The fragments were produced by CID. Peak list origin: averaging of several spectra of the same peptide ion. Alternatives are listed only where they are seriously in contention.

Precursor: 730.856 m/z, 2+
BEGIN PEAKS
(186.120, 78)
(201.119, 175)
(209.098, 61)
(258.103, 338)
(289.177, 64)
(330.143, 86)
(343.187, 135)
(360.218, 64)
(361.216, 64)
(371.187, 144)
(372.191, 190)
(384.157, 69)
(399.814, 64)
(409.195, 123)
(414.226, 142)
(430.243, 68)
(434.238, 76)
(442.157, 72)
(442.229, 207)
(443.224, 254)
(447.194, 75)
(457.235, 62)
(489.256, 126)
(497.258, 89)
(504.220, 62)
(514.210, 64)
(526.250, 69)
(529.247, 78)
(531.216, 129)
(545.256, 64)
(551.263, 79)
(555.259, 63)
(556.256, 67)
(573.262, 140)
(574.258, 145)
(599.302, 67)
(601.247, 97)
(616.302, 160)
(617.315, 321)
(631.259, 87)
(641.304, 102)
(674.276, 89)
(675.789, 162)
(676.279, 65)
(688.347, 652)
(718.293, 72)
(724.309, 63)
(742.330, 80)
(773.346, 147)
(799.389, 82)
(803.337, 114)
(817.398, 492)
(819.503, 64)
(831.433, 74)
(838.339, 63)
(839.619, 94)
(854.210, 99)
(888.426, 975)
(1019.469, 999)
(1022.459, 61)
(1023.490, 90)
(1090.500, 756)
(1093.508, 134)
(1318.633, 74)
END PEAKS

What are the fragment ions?
y_3 (289.177) | y_4 (360.218) | y_5 (489.256) | y_6 (617.315) | y_7 (688.347) | y_8 (817.398) | y_8++ (409.195) | y_9 (888.426) | y_10 (1019.469) | y_11 (1090.500) | y_13 (1318.633) | b_3 (258.103) | b_4 (371.187) | b_5 (442.229) | b_6 (573.262) | b_8 (773.346) | y_2-NH3 (201.119) | y_4-NH3 (343.187) | y_6-H2O (599.302) | y_8-H2O (799.389) | b_6-H2O (555.259) | a_5 (414.226)

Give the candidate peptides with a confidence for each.
AADIAMAEAQEAAAK
Estimated probability: 99%

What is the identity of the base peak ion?
The signal at m/z 1019.469 corresponds to y_10, namely the last 10 residues (MAEAQEAAAK), charge 1+.

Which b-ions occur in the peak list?
b3, b4, b5, b6 and b8.